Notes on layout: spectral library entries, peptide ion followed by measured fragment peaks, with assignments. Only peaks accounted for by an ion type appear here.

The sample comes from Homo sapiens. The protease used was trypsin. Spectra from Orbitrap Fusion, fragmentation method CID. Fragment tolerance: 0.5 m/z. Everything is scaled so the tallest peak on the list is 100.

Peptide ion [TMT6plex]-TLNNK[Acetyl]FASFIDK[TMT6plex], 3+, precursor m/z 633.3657
* 376.36 -> 24 y1
* 377.36 -> 6 y1 13C
* 421.90 -> 34 b5++
* 491.31 -> 72 y2
* 492.33 -> 11 y2 13C
* 495.54 -> 48 b6++
* 531.10 -> 46 b7++
* 565.47 -> 25 b8-H2O++
* 574.25 -> 12 b8++
* 604.35 -> 58 y3
* 605.53 -> 17 y3 13C
* 639.05 -> 27 b9-H2O++
* 647.93 -> 20 b9++
* 695.34 -> 7 b10-H2O++
* 704.60 -> 100 b10++
* 751.39 -> 7 y4
* 762.37 -> 11 b11++
* 838.40 -> 8 y5
* 842.42 -> 12 b5
Confidence: 99%

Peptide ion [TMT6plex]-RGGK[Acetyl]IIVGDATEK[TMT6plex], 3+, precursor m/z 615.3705
* 253.09 -> 21 y2++
* 376.32 -> 14 y1
* 392.19 -> 11 b5++
* 448.79 -> 40 b6++
* 498.46 -> 41 b7++
* 505.24 -> 18 y2
* 526.97 -> 16 b8++
* 584.51 -> 100 b9++
* 606.49 -> 38 y3
* 609.30 -> 17 parent-H2O+++
* 670.31 -> 19 b4 or b11++
* 677.36 -> 29 y4
* 735.00 -> 10 b12++
* 783.42 -> 5 b5
* 792.44 -> 9 y5
* 849.41 -> 28 y6
* 850.42 -> 6 y6 13C
* 896.47 -> 6 b6
* 948.45 -> 8 y7
Confidence: 99%

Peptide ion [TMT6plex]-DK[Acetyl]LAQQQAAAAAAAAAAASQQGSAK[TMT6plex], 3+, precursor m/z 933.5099
* 376.32 -> 22 y1
* 447.38 -> 16 y2
* 534.41 -> 14 y3
* 573.30 -> 6 y4-H2O
* 591.41 -> 32 y4
* 613.24 -> 6 b9++
* 648.95 -> 12 b10++
* 684.49 -> 24 b11++
* 701.35 -> 7 y5-H2O
* 702.45 -> 7 y5-NH3
* 719.84 -> 62 b12++
* 755.53 -> 45 b13++
* 791.08 -> 69 b14++
* 826.57 -> 94 b15++
* 847.43 -> 19 y6
* 862.10 -> 100 b16++
* 897.67 -> 70 b17++
* 916.49 -> 12 y7-H2O
* 976.63 -> 27 b19++
* 988.68 -> 6 y8-NH3
* 1005.60 -> 22 y8
* 1076.57 -> 10 y9
* 1104.39 -> 13 b21++
* 1133.31 -> 43 b22++
* 1167.78 -> 6 b23-H2O++
* 1176.69 -> 9 b23++
* 1367.83 -> 5 b11
* 1438.90 -> 6 b12
Confidence: 99%

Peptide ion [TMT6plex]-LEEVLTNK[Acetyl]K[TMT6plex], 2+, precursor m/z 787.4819
* 343.18 -> 25 b1
* 376.19 -> 45 y1
* 472.32 -> 48 b2
* 546.27 -> 32 y2
* 601.23 -> 94 b3
* 660.28 -> 42 y3
* 672.31 -> 19 a4
* 700.30 -> 78 b4
* 761.37 -> 100 y4
* 778.27 -> 50 parent-H2O++
* 813.40 -> 58 b5
* 874.45 -> 80 y5
* 914.40 -> 28 b6
* 973.57 -> 52 y6
* 1028.49 -> 19 b7
* 1102.71 -> 53 y7
* 1231.76 -> 49 y8
Confidence: 99%